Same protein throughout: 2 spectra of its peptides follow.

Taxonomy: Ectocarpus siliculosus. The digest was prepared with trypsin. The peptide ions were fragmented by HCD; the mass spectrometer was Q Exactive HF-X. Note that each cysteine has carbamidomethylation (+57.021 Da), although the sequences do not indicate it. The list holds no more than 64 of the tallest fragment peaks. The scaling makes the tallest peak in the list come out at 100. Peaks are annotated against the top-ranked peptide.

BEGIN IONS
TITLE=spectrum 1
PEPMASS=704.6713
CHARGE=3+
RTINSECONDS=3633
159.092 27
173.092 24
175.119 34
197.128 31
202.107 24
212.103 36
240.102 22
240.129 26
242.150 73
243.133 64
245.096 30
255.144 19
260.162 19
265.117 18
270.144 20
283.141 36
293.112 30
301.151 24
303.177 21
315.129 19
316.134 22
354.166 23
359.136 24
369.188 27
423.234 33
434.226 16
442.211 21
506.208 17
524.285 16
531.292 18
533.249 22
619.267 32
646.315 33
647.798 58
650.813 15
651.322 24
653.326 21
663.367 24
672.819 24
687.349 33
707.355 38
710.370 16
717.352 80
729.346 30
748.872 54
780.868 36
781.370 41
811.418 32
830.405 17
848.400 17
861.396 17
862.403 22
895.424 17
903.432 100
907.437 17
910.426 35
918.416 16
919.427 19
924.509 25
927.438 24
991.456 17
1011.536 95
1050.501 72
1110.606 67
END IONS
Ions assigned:
260.16  y2 +QL
173.09  b2 +TA
423.23  b4 +LH
524.29  b5 +T
653.33  b6 +E
910.43  b8 +EQ
650.81  b11++ +KFD
707.36  b12++ +L
780.87  b13++ +M(ox)
862.40  b14++ +Y
242.15  y2-H2O
243.13  y2-NH3
918.42  b15-NH3++
781.37  b13++ iso1
Candidate peptides:
1. TALHTEEQKFDLM(ox)YEQL (very high)

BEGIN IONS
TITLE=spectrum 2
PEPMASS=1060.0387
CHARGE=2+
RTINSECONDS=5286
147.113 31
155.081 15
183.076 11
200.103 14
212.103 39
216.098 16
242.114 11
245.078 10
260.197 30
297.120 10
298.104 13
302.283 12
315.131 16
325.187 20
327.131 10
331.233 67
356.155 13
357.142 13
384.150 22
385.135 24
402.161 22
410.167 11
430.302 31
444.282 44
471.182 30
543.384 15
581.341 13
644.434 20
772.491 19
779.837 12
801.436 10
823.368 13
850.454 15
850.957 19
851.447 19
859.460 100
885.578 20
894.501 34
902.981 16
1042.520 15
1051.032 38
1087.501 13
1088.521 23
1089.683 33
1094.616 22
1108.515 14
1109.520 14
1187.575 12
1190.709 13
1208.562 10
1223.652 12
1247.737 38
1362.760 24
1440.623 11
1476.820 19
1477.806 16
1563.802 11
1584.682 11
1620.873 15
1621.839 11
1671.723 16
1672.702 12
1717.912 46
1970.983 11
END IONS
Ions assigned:
147.11  y1 +K
260.20  y2 +L
331.23  y3 +A
430.30  y4 +V
543.38  y5 +L
644.43  y6 +T
772.49  y7 +Q
885.58  y8 +L
1190.71  y11 +TGF
1247.74  y12 +G
1362.76  y13 +N(deam)
1476.82  y14 +N
1620.87  y16 +GS
1717.91  y17 +P
859.46  y17++
902.98  y18++ +S
200.10  b2 +QA
315.13  b3 +D
402.16  b4 +S
850.45  y17-H2O++
850.96  y17-NH3++
183.08  b2-NH3
297.12  b3-H2O
298.10  b3-NH3
384.15  b4-H2O
385.14  b4-NH3
1051.03  parent-H2O++
155.08  PG internal
216.10  GTG internal
242.11  SPG internal
356.16  PGSN internal
357.14  DSPG internal
471.18  PGSNN(deam) internal
Candidate peptides:
1. QADSPGSNN(deam)GTGFLQTLVALK (very high)

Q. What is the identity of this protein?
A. Phosphoribulokinase (PRK, D8LBI0).

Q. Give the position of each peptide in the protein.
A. TALHTEEQKFDLMYEQL (156-172), QADSPGSNNGTGFLQTLVALK (392-412).

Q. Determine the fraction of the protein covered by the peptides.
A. Coverage = 38/435 residues = 9%.